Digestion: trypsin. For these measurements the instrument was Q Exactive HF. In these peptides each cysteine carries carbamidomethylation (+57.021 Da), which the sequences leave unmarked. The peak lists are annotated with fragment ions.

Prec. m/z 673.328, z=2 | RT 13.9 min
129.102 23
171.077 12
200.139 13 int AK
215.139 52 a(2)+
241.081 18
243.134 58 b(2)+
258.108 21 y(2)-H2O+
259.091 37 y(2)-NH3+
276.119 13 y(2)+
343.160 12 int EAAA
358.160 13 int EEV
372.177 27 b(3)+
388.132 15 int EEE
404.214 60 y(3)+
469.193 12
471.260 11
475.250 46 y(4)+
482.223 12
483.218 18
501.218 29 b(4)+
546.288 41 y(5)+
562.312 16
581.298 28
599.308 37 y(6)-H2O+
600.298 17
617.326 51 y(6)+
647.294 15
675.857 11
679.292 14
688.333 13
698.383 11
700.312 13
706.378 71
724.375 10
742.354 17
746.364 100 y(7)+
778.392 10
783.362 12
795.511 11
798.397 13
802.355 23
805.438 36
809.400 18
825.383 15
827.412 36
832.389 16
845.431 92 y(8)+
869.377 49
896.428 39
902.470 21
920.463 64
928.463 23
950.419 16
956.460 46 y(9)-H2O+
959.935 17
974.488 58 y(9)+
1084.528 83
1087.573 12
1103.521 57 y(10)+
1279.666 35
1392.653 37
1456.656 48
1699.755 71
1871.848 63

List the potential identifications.
1. LEEEVEAAAKQE 0.99

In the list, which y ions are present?
y2, y3, y4, y5, y6, y7, y8, y9 and y10.

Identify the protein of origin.
Uncharacterized protein (CHLRE_12g527550v5, A8J5D4), residues 113 to 124.

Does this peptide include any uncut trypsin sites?
1 skipped, after K10.